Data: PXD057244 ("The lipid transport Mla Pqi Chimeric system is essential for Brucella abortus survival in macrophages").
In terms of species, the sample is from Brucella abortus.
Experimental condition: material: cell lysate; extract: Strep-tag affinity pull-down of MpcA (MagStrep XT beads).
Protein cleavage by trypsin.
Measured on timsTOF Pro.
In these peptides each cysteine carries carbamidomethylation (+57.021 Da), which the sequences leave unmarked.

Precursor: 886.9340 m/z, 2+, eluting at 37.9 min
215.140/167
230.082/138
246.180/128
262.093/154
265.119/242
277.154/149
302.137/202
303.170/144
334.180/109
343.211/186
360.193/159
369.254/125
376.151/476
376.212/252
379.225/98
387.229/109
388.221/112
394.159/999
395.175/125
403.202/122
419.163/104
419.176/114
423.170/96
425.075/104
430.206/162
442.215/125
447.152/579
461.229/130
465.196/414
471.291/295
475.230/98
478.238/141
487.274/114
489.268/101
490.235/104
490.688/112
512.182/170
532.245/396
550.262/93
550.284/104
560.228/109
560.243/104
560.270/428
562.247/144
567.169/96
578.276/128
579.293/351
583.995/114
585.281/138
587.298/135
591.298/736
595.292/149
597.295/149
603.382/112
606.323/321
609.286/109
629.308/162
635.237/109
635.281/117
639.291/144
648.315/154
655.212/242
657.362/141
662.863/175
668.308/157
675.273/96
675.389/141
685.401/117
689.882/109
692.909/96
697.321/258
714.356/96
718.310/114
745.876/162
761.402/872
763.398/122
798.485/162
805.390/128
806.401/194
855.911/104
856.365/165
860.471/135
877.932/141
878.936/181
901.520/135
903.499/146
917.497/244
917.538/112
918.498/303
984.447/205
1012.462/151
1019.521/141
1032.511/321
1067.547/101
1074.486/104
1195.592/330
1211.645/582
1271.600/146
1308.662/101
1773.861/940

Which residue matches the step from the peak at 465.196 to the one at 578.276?
Observed difference: 113.080. Matching residue: leucine or isoleucine (L/I). Residue mass: 113.084.

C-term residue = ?
The residue is lysine (K).

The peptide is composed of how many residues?
The peptide has 16 residues.

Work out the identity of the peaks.
y2 at 246.180; y5 at 591.298; y7 at 761.402; y8 at 860.471; y9 at 917.497; y10 at 1032.511; y11 at 1195.592; y12 at 1308.662; y15++ at 805.390; b2 at 265.119; b3 at 394.159; b4 at 465.196; b5 at 578.276; b7 at 856.365; b9 at 1012.462; y14-H2O++ at 745.876; b3-H2O at 376.151; b5-H2O at 560.270; a5 at 550.284; precursor-H2O++ at 877.932

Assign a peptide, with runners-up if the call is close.
YTEALYDGVGLTEDVK
Assignment confidence: near certain, 99%
Likely co-fragmented peptide: EGMEIPDNSLVVGSPAR, charge 2, m/z 885.94; its peaks: y3 at 343.211; b4 at 447.152; y7 at 685.401; y8 at 798.485